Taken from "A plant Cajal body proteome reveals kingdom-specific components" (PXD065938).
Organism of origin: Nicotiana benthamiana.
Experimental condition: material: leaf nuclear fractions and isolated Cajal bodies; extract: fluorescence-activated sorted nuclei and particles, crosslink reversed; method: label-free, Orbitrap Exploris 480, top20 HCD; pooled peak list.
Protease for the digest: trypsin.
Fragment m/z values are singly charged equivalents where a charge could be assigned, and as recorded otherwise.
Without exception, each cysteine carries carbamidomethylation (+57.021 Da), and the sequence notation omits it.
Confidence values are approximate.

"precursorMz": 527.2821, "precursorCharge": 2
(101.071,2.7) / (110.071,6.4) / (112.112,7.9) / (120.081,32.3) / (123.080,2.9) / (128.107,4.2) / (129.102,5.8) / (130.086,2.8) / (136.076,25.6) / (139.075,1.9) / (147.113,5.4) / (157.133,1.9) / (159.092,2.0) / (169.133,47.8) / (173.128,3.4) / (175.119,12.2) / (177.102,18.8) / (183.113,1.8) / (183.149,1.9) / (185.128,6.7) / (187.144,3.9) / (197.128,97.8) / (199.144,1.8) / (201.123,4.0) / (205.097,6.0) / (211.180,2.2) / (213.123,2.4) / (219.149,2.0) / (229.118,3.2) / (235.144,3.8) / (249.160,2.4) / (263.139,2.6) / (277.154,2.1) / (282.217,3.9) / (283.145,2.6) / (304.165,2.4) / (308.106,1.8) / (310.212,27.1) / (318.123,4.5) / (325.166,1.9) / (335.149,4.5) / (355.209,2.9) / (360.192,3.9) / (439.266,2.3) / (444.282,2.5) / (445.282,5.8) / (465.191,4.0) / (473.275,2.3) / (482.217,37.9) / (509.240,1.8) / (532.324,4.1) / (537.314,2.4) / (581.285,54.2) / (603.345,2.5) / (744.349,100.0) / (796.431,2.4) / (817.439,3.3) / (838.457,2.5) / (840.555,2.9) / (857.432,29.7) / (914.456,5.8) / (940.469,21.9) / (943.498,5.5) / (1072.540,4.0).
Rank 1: [+26.0157]-LGLYVFCR
Estimated confidence: 0.85
Other contenders: none found
Modified residues: an acetaldehyde adduct on the N-terminus | Theoretical neutral mass: 1052.5477 Da | Share of listed intensity explained: 76% | Backbone bonds with an ion: 7 of 7 | Residues the ladder does not order: none
Peak assignments:
(101.071,2.7) = ? / (110.071,6.4) = ? / (112.112,7.9) = a1 / (120.081,32.3) = F immonium / (123.080,2.9) = ? / (128.107,4.2) = ? / (129.102,5.8) = ? / (130.086,2.8) = ? / (136.076,25.6) = Y immonium / (139.075,1.9) = ? / (147.113,5.4) = ? / (157.133,1.9) = ? / (159.092,2.0) = ? / (169.133,47.8) = a2 / (173.128,3.4) = ? / (175.119,12.2) = y1 / (177.102,18.8) = ? / (183.113,1.8) = ? / (183.149,1.9) = ? / (185.128,6.7) = ? / (187.144,3.9) = ? / (197.128,97.8) = b2 / (199.144,1.8) = ? / (201.123,4.0) = ? / (205.097,6.0) = ? / (211.180,2.2) = ? / (213.123,2.4) = ? / (219.149,2.0) = ? / (229.118,3.2) = ? / (235.144,3.8) = int YV-CO / (249.160,2.4) = int LY-CO / (263.139,2.6) = int YV / (277.154,2.1) = int LY / (282.217,3.9) = a3 / (283.145,2.6) = ? / (304.165,2.4) = ? / (308.106,1.8) = int FC / (310.212,27.1) = b3 / (318.123,4.5) = y2-NH3 / (325.166,1.9) = ? / (335.149,4.5) = y2 / (355.209,2.9) = ? / (360.192,3.9) = ? / (439.266,2.3) = ? / (444.282,2.5) = ? / (445.282,5.8) = a4 / (465.191,4.0) = y3-NH3 / (473.275,2.3) = b4 / (482.217,37.9) = y3 / (509.240,1.8) = ? / (532.324,4.1) = ? / (537.314,2.4) = ? / (581.285,54.2) = y4 / (603.345,2.5) = ? / (744.349,100.0) = y5 / (796.431,2.4) = ? / (817.439,3.3) = ? / (838.457,2.5) = ? / (840.555,2.9) = ? / (857.432,29.7) = y6 / (914.456,5.8) = y7 / (940.469,21.9) = ? / (943.498,5.5) = ? / (1072.540,4.0) = ?.